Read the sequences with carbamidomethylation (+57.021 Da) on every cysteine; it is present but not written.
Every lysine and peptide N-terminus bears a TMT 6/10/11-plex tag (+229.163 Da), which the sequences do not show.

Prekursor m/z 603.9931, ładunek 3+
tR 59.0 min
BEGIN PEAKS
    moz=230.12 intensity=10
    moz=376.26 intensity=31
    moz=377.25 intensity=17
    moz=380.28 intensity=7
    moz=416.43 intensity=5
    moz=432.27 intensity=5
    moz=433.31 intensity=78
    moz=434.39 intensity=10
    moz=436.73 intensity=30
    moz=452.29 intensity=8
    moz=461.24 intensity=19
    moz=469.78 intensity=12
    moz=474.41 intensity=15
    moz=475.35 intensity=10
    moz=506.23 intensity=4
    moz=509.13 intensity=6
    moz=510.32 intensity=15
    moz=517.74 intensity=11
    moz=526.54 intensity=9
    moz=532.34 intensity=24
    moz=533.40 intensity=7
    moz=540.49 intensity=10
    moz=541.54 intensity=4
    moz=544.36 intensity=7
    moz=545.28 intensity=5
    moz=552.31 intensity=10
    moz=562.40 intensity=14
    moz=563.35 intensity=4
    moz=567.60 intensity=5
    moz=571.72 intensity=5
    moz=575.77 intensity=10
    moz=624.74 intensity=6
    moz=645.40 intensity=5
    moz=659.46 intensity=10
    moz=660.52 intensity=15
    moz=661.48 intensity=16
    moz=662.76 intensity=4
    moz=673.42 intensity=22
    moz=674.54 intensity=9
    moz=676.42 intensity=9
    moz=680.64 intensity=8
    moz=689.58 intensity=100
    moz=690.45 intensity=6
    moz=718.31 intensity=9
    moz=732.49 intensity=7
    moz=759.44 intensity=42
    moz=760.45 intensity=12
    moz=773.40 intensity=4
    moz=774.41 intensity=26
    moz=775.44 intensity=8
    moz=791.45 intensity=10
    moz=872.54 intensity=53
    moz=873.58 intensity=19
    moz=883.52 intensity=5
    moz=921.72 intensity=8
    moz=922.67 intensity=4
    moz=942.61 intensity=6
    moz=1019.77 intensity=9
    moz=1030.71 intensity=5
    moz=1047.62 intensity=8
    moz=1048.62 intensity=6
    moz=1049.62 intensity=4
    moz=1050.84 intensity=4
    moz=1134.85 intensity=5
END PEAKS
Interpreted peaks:
376.26 y1
433.31 y2
434.39 y2 isotope
436.73 b6²⁺
469.78 y6²⁺
510.32 b7²⁺
526.54 y7²⁺
544.36 y3-H2O
562.40 y3
563.35 y3 isotope
575.77 y8²⁺
659.46 y4-NH3
660.52 b4
676.42 y4
689.58 b10²⁺
718.31 b11²⁺
759.44 b5
760.45 b5 isotope
773.40 y5-H2O
774.41 y5-NH3
775.44 y5-NH3 isotope
791.45 y5
872.54 b6
873.58 b6 isotope
Top hit: SVDEVLFDNEGK
Certainty: 99%
Mass error: +0.7 ppm; Bonds covered: 8 of 11; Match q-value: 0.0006; Precursor neutral mass: 1808.957 Da

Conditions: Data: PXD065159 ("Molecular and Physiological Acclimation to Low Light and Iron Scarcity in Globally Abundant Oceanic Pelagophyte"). The biological material was derived from Pelagomonas calceolata. Experimental condition: strain: CCMP1756; material: cells; medium: Aquil synthetic seawater; mixed conditions: iron replete, deplete and resupply at high and low light, day and night, plus pooled reference; fraction: 4. The protein sample was treated with trypsin for digestion. Fragmentation: CID; instrument: LTQ Orbitrap Velos. The fragment scans are low resolution (about ±0.5 m/z).